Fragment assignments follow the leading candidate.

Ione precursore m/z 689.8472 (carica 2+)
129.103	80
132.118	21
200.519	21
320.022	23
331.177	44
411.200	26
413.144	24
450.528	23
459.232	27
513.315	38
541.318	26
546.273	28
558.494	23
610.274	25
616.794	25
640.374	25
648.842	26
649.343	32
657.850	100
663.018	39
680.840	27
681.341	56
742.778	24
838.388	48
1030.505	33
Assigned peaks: y4 = 610.274; y6 +VE = 838.388; b5 = 541.318; b6 +V = 640.374; b9 +EM(ox)N = 1030.505; b10++ +W(ox) = 616.794; y1-H2O = 129.103; y4-CH4SO = 546.273; b4-NH3 = 411.200; parent-CH4SO++ = 657.850; parent-H2O++ = 680.840; parent-NH3++ = 681.341
Best match: KGQNIVEM(ox)NW(ox)K
Estimated confidence: 75%
Competing matches: another sequence or form, 25%
Precursor neutral mass: 1377.680 Da

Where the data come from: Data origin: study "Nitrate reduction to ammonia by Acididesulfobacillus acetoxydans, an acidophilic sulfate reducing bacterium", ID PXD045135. Taxon: Acididesulfobacillus acetoxydans. Experimental condition: strain: DSM 29876; material: cells; medium: anoxic basal medium with glycerol and yeast extract; time: mid-exponential phase; treatment: sulfate as electron acceptor (20 mM sulfate). Digestion: trypsin. Which instrument and fragmentation? Orbitrap Exploris 480 and HCD.